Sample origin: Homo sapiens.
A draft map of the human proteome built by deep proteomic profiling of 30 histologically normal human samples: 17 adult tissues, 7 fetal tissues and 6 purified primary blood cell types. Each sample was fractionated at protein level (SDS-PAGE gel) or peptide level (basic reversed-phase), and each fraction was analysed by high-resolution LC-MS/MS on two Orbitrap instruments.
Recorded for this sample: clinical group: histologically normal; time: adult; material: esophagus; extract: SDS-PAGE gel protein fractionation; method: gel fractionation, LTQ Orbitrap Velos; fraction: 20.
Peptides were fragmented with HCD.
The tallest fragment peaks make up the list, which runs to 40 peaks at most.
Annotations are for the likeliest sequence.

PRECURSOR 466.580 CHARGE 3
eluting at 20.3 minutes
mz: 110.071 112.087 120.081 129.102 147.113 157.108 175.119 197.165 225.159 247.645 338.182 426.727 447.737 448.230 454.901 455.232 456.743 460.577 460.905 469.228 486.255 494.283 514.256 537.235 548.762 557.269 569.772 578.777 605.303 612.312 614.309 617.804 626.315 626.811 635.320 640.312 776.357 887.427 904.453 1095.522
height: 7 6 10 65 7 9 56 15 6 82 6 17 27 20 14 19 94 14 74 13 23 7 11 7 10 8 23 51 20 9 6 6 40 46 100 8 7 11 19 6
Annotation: 112.09 [immonium R-17] | 120.08 [immonium F] | 157.11 [y1-18] | 175.12 [y1] | 225.16 [b2-17] | 247.65 [y3(2+)] | 447.74 [y6-18(2+)] | 448.23 [y6-17(2+)] | 456.74 [y6(2+)] | 460.58 [precursor-18(3+)] | 460.91 [precursor-17(3+)] | 469.23 [b4-17] | 486.26 [b4] | 494.28 [y3] | 514.26 [y7(2+)] | 569.77 [y8-18(2+)] | 578.78 [y8(2+)] | 612.31 [b9(2+)] | 626.32 [y9-18(2+)] | 626.81 [y9-17(2+)] | 635.32 [y9(2+)] | 887.43 [b7-17] | 904.45 [b7]
Peptide: KLEDFRDYRR
Match probability: 99%
Mods: none; Chemical formula: C61H96N20O18; Calculated mass: 1396.7211 Da; Backbone bonds with an ion: 6 of 9; Measured neutral mass: 1396.718 Da